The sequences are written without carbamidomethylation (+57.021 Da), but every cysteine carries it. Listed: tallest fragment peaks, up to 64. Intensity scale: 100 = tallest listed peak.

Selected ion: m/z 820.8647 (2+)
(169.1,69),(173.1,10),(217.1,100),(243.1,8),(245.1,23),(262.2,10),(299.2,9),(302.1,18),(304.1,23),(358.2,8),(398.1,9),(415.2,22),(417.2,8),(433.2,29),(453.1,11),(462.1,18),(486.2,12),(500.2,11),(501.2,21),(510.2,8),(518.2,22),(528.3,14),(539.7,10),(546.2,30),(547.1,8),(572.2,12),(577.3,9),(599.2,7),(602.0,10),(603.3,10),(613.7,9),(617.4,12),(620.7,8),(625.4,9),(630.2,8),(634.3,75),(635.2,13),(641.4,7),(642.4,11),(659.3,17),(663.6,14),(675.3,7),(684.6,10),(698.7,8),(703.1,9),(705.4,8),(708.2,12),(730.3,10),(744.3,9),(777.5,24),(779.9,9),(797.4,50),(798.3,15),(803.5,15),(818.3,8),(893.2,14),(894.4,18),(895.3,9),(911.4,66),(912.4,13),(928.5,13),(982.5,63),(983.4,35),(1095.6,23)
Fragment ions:
462.1 y4
577.3 y5 +D
634.3 y6 +G
797.4 y7 +Y
911.4 y8 +N
982.5 y9 +A
1095.6 y10 +L
698.7 y13(2+) +GDE
245.1 b2 +IM
302.1 b3 +G
417.2 b4 +D
546.2 b5 +E
659.3 b6 +L
730.3 b7 +A
894.4 y8-NH3
528.3 b5-H2O
641.4 b6-H2O
217.1 a2
518.2 a5
547.1 b5 iso1
635.2 y6 iso1
798.3 y7 iso1
895.3 y8-NH3 iso1
912.4 y8 iso1
983.4 y9 iso1
Candidate: IMGDELANYGDRSEA (prob. 99%)
PTMs: none
Formula: C67H105N19O27S
Monoisotopic mass: 1639.7148 Da
Precursor error: +0.0 ppm
Explained intensity: 57%
Cleavages seen: 10 of 14
Measured neutral mass: 1639.715 Da
Order taken from the database: I1-M2, R12-A15

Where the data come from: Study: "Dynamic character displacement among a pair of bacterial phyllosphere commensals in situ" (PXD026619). The study's record names Rhizobium sp. Leaf68 and Sphingomonas sp. Leaf257. The sample was digested using trypsin. Which instrument and fragmentation? Orbitrap Fusion and HCD. Fragment tolerance: 0.5 m/z.